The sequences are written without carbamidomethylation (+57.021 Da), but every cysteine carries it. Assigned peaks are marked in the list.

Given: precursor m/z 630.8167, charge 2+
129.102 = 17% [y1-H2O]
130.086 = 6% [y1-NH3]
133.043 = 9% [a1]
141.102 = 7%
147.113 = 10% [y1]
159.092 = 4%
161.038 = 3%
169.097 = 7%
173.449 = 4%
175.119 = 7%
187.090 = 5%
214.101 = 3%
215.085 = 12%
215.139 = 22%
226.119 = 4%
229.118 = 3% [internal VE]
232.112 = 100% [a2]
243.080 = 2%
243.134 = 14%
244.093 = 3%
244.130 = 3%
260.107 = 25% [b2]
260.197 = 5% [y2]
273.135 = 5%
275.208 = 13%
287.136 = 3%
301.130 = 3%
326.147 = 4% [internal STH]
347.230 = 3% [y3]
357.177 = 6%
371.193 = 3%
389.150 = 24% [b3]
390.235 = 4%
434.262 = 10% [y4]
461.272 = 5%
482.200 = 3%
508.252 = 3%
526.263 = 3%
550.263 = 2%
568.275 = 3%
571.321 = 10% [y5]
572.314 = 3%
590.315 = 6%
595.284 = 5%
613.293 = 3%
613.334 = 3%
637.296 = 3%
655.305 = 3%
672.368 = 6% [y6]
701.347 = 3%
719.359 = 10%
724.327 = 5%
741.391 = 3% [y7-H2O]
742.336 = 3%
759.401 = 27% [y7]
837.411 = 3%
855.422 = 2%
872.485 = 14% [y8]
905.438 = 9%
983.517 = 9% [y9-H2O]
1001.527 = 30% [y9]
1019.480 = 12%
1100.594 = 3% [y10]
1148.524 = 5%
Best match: CVEISTHSSLK - 0.99
Theoretical neutral mass: 1259.6180 Da | Intensity explained: 58% | Bonds covered: 10 of 10 | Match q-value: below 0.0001
Looks chimeric with: IENWEEADKK, charge 2, m/z 631.31; its peaks: b2 243.134, y2 275.208, b3 357.177, y3 390.235, y4 461.272, y5 590.315, y6 719.359, y7 905.438, y8 1019.480, y9 1148.524

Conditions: Source organism: Fusobacterium nucleatum subsp. nucleatum ATCC 23726. Experimental condition: strain: ATCC 23726; material: cells; genome: NZ_CP028109.1. Digestion of the proteins employed trypsin. Fragmentation: HCD; instrument: Orbitrap Fusion.